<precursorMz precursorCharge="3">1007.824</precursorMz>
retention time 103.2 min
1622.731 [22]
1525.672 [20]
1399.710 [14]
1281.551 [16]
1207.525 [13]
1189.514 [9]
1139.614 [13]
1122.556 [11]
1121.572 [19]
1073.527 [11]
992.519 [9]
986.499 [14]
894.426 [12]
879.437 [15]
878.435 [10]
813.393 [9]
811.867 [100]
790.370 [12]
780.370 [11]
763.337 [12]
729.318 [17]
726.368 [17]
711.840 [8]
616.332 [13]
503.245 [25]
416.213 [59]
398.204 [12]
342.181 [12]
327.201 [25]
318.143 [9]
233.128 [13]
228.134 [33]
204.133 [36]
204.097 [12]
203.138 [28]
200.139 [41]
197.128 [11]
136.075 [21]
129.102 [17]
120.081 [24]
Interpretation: NLVSPVKNAESPYPPFGGASDYDLSPDGK [0.90]
Chemical formula: C135H201N33O46 | Monoisotopic mass: 3020.4403 Da | Matched intensity: 70% | Backbone bonds with an ion: 11 of 28 | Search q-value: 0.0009 | Precursor neutral mass: 3020.450 Da | Residues the ladder does not order: N1-L2, S4-S11, P12-Y13, P15-F16, G17-D21, Y22-D23, P26-D27, G28-K29
Peak labels: 120.081: Imm-F; 129.102: y1-H2O; 136.075: Imm-Y; 197.128: int PV; 200.139: a2; 204.133: y2; 228.134: b2; 327.201: b3; 342.181: int PPF; 398.204: y4-H2O; 416.213: y4; 503.245: y5; 616.332: y6; 763.337: y15^2; 811.867: y16^2; 894.426: y8; 1139.614: b11; 1207.525: y12-NH3; 1281.551: y13; 1399.710: b13; 1525.672: y15; 1622.731: y16

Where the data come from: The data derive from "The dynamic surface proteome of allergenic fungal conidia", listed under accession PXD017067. Recorded for this sample: strain: CEA10; material: resting conidia. The protease used was trypsin. Mass spectrometer used: Q Exactive.